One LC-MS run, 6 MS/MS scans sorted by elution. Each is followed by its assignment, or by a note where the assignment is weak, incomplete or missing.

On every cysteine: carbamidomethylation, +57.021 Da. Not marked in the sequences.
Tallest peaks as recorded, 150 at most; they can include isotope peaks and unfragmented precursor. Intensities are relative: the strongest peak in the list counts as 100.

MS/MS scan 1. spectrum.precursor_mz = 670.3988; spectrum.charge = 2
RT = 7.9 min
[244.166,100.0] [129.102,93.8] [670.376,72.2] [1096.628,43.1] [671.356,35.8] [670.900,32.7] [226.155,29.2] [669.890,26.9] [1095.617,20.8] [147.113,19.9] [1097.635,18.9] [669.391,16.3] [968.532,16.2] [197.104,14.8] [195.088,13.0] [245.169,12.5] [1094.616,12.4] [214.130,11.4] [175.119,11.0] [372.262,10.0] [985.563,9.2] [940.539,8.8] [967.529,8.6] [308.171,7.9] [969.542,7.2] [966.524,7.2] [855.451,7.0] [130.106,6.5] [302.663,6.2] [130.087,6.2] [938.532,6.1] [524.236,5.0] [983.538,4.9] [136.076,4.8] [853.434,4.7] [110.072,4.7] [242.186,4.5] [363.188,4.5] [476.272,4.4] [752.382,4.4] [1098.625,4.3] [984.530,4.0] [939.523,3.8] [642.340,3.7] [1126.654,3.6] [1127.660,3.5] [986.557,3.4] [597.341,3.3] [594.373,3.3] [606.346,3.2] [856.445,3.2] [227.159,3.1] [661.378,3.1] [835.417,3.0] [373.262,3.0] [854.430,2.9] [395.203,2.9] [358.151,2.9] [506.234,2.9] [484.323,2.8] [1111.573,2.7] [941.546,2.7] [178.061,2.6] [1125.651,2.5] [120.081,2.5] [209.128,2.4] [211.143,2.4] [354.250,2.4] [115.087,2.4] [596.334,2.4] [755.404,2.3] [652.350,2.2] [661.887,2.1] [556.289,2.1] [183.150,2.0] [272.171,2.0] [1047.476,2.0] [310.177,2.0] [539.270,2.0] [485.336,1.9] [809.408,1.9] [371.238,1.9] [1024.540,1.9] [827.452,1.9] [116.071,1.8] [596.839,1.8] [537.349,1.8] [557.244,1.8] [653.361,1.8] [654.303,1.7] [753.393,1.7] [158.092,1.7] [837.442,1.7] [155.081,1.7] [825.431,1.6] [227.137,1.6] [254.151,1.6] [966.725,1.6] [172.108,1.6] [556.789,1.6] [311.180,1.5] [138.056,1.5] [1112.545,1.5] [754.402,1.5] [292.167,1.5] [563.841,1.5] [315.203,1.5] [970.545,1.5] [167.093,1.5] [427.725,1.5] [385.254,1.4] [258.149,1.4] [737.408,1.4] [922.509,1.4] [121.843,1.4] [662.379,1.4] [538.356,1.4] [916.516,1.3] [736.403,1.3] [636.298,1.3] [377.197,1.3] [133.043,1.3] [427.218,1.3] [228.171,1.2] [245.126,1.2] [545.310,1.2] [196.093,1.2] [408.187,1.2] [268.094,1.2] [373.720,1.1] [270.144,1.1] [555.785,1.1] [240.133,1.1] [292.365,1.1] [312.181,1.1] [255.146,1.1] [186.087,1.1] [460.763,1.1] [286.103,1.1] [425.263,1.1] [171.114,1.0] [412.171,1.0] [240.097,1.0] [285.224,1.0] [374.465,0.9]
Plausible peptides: no confident match

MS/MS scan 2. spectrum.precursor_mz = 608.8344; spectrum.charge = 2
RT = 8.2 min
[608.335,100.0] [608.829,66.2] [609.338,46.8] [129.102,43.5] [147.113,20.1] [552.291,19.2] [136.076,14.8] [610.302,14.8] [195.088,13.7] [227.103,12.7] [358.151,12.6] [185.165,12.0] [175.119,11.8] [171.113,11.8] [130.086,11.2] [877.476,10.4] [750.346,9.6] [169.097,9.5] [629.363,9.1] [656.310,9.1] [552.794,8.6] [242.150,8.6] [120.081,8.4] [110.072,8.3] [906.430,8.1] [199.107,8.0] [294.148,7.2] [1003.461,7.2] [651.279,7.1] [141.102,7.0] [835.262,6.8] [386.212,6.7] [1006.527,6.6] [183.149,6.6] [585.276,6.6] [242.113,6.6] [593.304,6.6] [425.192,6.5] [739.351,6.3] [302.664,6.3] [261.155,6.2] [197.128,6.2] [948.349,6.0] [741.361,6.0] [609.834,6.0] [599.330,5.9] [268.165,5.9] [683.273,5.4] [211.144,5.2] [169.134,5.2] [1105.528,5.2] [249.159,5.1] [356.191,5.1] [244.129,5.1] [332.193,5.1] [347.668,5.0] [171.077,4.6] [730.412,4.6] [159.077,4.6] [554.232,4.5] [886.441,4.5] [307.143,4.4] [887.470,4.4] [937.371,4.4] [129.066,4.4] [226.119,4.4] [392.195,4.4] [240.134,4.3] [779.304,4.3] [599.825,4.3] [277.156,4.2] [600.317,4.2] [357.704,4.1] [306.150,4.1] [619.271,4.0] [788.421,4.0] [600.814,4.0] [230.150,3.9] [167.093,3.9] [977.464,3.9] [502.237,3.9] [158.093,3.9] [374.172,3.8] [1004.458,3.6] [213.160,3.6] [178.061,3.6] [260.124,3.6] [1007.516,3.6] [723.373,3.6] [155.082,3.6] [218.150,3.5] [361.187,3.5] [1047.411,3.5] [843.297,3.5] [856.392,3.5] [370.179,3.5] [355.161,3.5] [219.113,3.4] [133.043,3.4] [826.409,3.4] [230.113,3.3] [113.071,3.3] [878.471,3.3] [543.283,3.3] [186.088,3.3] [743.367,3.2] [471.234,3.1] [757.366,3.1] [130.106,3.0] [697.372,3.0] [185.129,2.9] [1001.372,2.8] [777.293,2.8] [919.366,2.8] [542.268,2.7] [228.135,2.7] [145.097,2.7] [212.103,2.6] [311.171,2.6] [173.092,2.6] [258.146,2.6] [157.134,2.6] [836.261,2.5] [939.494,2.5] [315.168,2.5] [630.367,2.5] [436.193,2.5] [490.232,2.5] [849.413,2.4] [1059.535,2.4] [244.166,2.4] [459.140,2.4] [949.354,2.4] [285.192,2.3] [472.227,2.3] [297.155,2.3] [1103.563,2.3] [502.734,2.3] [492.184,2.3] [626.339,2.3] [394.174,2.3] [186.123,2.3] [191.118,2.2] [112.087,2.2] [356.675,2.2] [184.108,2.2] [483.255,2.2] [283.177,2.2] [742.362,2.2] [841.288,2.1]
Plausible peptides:
  LPEFTPEQKK: probable
Backbone bonds with an ion: 6 of 9; Species: Brachypodium distachyon; Residues the ladder does not order: P6-K9
Fragment assignments: immonium F at 120.081, y1-H2O+ at 129.102, y1-NH3+ at 130.086, y1-H2O+ isotope at 130.106, y1+ at 147.113, a2+ at 183.149, b2+ at 211.144, y9-H2O++ at 543.283, y9++ at 552.291, y9++ isotope at 552.794, precursor-NH3++ at 600.317, precursor-NH3++ isotope at 600.814, precursor++ at 608.829, y5+ at 629.363, y5+ isotope at 630.367, y6+ at 730.412, y7+ at 877.476, y7+ isotope at 878.471, y8+ at 1006.527

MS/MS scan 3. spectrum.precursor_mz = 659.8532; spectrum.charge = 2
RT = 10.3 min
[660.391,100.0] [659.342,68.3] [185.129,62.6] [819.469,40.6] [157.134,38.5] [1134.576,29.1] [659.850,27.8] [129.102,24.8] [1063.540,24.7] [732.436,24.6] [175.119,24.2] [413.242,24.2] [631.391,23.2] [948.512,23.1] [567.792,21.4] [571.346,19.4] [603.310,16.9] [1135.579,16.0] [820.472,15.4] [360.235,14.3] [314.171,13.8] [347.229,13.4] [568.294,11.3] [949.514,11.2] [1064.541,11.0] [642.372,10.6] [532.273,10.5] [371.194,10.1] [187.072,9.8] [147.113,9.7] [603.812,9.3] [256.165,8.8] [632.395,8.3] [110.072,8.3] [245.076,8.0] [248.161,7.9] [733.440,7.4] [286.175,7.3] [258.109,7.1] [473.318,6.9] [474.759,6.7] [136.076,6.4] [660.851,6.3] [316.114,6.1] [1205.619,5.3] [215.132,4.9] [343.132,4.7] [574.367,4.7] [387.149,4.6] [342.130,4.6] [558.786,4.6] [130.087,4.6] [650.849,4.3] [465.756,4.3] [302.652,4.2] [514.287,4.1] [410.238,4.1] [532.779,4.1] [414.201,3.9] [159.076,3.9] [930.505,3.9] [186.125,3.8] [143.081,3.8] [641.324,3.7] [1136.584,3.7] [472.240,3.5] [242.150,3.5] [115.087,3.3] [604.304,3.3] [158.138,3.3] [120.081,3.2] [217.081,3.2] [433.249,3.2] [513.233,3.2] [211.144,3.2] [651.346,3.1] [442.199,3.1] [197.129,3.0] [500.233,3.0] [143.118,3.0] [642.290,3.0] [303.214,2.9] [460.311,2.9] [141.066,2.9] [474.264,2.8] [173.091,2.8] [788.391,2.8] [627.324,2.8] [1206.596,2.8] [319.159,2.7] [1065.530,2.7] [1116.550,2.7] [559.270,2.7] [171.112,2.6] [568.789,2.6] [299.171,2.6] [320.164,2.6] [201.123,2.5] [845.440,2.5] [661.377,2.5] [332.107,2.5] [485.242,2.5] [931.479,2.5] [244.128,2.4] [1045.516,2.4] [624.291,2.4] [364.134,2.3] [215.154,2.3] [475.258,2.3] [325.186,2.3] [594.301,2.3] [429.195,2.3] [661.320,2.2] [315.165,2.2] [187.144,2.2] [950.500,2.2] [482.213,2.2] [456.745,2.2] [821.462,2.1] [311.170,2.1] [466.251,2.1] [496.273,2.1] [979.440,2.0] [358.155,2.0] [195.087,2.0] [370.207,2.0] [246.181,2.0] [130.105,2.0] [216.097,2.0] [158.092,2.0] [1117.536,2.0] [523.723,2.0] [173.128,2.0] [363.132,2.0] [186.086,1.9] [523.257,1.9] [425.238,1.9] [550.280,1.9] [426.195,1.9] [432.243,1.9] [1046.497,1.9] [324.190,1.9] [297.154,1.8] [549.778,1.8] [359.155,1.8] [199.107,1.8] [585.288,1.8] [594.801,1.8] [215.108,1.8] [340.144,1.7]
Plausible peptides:
  LAADNSVSVVDTK: possible
Fragment assignments: int(AA-CO) at 115.087, y1-H2O+ at 129.102, y1-NH3+ at 130.087, y1-H2O+ isotope at 130.105, int(AA) at 143.081, y1+ at 147.113, a2+ at 157.134, a2+ isotope at 158.138, int(AD-CO) at 159.076, b2+ at 185.129, int(AD) at 187.072, y2+ at 248.161, b3+ at 256.165, int(AAD) at 258.109, b4+ at 371.194, y9-H2O++ at 465.756, y9-NH3++ at 466.251, y9++ at 474.759, y9++ isotope at 475.258, b5+ at 485.242, y10++ at 532.273, y10++ isotope at 532.779, y11-H2O++ at 558.786, y11-NH3++ at 559.270, y11++ at 567.792, y11++ isotope at 568.294, y12-H2O++ at 594.301, y12-H2O++ isotope at 594.801, y12++ at 603.310, y12++ isotope at 603.812, precursor-H2O++ at 650.849, precursor-H2O++ isotope at 651.346, precursor++ at 659.850, y9-H2O+ at 930.505, y9-NH3+ at 931.479, y9+ at 948.512, y9+ isotope at 949.514, y10-H2O+ at 1045.516, y10-NH3+ at 1046.497, y10+ at 1063.540, y10+ isotope at 1064.541, y11-H2O+ at 1116.550, y11-NH3+ at 1117.536, y11+ at 1134.576, y11+ isotope at 1135.579, y11+ 2nd isotope at 1136.584, y12+ at 1205.619

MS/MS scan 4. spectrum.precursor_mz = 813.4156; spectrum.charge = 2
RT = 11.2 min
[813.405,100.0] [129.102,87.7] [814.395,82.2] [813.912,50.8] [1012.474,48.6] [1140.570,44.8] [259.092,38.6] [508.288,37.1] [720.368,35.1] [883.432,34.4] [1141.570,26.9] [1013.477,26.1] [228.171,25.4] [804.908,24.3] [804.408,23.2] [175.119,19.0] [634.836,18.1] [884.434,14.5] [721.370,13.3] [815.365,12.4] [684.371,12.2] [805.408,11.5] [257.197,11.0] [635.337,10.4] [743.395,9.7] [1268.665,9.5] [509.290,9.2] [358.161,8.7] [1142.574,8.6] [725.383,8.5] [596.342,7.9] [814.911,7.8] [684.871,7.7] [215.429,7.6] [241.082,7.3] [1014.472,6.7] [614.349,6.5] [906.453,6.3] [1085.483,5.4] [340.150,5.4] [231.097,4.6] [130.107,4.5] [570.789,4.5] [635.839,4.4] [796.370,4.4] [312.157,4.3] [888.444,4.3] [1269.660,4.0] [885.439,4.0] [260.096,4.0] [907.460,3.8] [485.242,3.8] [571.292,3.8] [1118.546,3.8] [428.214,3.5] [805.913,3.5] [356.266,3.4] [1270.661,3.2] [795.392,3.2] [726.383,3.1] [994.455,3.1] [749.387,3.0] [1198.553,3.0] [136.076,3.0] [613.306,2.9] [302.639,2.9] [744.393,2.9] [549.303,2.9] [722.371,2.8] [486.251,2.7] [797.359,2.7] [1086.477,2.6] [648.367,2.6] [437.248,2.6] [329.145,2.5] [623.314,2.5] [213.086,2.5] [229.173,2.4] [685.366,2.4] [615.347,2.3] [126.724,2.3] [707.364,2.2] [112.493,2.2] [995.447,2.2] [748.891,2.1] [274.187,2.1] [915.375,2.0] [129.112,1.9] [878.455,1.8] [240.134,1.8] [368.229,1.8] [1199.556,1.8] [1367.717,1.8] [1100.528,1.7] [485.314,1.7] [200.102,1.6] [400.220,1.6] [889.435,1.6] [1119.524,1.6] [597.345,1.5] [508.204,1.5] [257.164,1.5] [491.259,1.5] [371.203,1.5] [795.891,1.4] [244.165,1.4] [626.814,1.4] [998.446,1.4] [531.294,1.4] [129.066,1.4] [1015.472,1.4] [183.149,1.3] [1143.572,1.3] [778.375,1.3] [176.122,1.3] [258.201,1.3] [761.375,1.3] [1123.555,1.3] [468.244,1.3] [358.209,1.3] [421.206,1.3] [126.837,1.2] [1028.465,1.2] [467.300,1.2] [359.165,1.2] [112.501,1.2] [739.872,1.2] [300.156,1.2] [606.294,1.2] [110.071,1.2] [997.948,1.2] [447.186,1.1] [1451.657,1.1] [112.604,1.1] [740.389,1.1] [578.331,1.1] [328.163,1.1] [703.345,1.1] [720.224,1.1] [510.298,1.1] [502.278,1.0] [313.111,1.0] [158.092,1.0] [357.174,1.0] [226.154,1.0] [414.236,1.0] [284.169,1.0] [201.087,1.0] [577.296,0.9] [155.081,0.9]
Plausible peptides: unassigned

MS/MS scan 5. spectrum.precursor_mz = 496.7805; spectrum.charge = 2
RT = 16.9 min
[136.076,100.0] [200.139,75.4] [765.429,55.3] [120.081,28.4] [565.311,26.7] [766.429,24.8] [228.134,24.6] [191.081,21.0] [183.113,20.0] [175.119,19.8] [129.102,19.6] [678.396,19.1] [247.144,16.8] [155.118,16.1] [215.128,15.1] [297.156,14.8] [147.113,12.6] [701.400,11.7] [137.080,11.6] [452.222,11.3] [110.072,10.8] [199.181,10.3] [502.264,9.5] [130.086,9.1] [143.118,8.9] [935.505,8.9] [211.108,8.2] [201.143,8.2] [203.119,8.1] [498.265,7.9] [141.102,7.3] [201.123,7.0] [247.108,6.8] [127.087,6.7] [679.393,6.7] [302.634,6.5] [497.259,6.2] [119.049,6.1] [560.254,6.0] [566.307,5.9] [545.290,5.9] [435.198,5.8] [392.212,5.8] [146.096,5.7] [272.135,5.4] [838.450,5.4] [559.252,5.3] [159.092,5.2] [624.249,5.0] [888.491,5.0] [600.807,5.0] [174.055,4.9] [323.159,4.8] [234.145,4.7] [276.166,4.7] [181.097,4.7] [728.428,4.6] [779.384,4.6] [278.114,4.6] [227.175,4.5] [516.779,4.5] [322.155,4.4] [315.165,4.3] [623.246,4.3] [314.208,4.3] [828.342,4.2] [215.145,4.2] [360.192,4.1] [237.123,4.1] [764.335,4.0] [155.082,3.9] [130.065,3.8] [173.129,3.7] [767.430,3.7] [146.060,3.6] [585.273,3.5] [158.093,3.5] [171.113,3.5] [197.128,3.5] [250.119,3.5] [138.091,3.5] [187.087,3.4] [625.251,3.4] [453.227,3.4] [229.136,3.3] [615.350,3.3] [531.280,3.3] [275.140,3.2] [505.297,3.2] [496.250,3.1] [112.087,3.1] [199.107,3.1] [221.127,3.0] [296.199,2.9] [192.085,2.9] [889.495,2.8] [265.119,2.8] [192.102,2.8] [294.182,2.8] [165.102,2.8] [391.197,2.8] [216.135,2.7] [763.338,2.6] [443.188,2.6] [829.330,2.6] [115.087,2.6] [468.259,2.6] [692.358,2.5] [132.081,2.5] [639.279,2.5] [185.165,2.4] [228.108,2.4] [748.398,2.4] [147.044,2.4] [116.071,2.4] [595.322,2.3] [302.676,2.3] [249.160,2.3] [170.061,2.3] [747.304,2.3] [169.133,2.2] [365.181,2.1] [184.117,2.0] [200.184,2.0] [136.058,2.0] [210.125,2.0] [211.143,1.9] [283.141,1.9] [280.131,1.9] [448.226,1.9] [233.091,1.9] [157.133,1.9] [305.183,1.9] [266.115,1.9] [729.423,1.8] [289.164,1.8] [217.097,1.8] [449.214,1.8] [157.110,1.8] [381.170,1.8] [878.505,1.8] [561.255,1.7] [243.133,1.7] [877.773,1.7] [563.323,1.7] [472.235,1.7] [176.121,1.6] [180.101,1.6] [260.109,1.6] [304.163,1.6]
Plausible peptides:
  NLSIIYNR: probable
Backbone bonds with an ion: 7 of 7; Species: Brachypodium distachyon; Residues the ladder does not order: none
Fragment assignments: immonium R-NH3 at 112.087, immonium Y at 136.076, immonium Y isotope at 137.080, y1-H2O+ at 157.110, y1-NH3+ at 158.093, int(LS-CO) at 173.129, y1+ at 175.119, y1+ isotope at 176.121, int(LS-H2O) at 183.113, int(LS-H2O) isotope at 184.117, int(II-CO) at 199.181, a2+ at 200.139, int(II-CO) isotope at 200.184, int(LS) at 201.123, a2+ isotope at 201.143, b2-H2O+ at 210.125, b2-NH3+ at 211.108, int(II) at 227.175, b2+ at 228.134, b2+ isotope at 229.136, int(YN-CO) at 250.119, y2-NH3+ at 272.135, int(YN) at 278.114, y2+ at 289.164, int(LSI-H2O) at 296.199, b3-H2O+ at 297.156, int(LSI) at 314.208, b3+ at 315.165, int(IYN) at 391.197, y3-NH3+ at 435.198, y3+ at 452.222, y3+ isotope at 453.227, y4+ at 565.311, y5+ at 678.396, y5+ isotope at 679.393, y6-NH3+ at 748.398, y6+ at 765.429, y6+ isotope at 766.429, y6+ 2nd isotope at 767.430, y7+ at 878.505

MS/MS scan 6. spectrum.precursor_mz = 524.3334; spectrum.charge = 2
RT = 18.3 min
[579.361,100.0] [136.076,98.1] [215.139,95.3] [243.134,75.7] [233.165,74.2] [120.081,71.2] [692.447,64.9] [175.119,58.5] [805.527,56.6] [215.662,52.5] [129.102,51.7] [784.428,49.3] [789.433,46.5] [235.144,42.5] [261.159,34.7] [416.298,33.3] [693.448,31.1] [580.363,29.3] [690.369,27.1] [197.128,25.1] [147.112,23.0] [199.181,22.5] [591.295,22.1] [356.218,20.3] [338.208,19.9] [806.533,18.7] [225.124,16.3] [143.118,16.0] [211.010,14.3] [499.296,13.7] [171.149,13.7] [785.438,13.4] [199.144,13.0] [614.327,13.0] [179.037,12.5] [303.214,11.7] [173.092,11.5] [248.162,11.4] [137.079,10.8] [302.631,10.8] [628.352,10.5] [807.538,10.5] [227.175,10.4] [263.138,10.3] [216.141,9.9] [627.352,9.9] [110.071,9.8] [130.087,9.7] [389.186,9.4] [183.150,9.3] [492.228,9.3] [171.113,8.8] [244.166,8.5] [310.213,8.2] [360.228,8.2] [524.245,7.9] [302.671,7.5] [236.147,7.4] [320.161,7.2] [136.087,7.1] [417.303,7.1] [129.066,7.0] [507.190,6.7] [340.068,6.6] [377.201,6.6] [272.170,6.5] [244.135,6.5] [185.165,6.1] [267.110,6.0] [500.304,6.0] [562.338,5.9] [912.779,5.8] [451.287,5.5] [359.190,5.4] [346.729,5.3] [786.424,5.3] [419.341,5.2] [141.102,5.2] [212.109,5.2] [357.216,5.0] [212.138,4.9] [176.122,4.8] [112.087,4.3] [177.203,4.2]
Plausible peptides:
  ELLLYIKR: probable
Backbone bonds with an ion: 6 of 7; Species: Brachypodium distachyon; Residues the ladder does not order: E1-L2
Fragment assignments: immonium R-NH3 at 112.087, immonium Y at 136.076, immonium Y isotope at 137.079, y1+ at 175.119, y1+ isotope at 176.122, int(LL-CO) at 199.181, a2+ at 215.139, a2+ isotope at 216.141, b2-H2O+ at 225.124, int(LL) at 227.175, b2+ at 243.134, b2+ isotope at 244.135, y2+ at 303.214, b3-H2O+ at 338.208, y5++ at 346.729, b3+ at 356.218, y3+ at 416.298, y3+ isotope at 417.303, b4-H2O+ at 451.287, y4-NH3+ at 562.338, y4+ at 579.361, y4+ isotope at 580.363, y5+ at 692.447, y5+ isotope at 693.448, y6+ at 805.527, y6+ isotope at 806.533, y6+ 2nd isotope at 807.538
Further peaks fit a co-eluting peptide: FIVVVDETK, charge 2, m/z 525.30; its peaks: y1+ at 147.112, y2+ at 248.162, b2+ at 261.159, b3+ at 360.228, y3+ at 377.201, y4+ at 492.228, y5+ at 591.295, y6+ at 690.369, y7+ at 789.433

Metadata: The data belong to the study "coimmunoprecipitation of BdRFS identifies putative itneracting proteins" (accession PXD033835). The sample analysed here came from Brachypodium distachyon. Experimental condition: material: leaf; health: healthy; extract: co-immunoprecipitation eluate, in-gel trypsin digest. The digesting enzyme was trypsin. Fragmentation: HCD; instrument: Q Exactive HF.